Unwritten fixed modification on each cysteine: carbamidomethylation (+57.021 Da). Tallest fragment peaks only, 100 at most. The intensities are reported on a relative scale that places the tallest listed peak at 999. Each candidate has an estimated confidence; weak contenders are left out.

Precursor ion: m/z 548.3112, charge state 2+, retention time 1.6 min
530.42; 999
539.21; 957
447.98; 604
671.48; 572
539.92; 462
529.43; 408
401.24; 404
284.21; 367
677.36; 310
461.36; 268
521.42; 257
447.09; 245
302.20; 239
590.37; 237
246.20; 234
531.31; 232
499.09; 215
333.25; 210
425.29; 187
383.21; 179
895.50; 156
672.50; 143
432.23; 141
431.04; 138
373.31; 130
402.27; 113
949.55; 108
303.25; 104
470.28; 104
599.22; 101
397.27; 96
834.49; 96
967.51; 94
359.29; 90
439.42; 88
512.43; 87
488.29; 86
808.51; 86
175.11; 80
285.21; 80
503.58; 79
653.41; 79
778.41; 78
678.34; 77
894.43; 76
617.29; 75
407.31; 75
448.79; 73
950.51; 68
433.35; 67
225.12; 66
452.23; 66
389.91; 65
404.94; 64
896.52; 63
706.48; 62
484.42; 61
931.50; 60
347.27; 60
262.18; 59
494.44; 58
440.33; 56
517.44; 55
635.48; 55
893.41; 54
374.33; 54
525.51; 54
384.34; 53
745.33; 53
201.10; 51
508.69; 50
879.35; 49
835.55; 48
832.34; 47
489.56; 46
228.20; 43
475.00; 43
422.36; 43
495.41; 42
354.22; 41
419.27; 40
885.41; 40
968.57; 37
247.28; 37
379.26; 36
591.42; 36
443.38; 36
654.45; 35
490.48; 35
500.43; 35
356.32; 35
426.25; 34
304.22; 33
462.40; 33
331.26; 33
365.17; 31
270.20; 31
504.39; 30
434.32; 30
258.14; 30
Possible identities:
1. VTSHPLAKDK [0.99]
PTMs: none | Matched intensity: 29% | Bond coverage: 8 of 9 | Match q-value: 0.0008 | From protein: Parkinson disease protein 7 homolog (Park7, O88767) | Residues: 123-132 | Taxon: Rattus norvegicus | Observed mass: 1094.608 Da | Order not fixed by the main ion series: P5-L6
Matched peaks: 262.18 = y2; 461.36 = y4; 671.48 = y6; 808.51 = y7; 895.50 = y8; 499.09 = y9²⁺; 201.10 = b2; 425.29 = b4; 635.48 = b6; 706.48 = b7; 834.49 = b8; 949.55 = b9; 373.31 = y3-NH3; 653.41 = y6-H2O; 270.20 = b3-H2O; 407.31 = b4-H2O; 931.50 = b9-H2O; 397.27 = a4; 539.21 = precursor-H2O²⁺; 426.25 = b4 iso1; 462.40 = y4 iso1; 672.50 = y6 iso1; 835.55 = b8 iso1; 896.52 = y8 iso1; 950.51 = b9 iso1

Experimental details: The sample material stems from Rattus norvegicus. The proteins had been digested by trypsin. Acquisition instrument: LTQ Orbitrap Velos. Fragment m/z values are accurate only to about 0.5.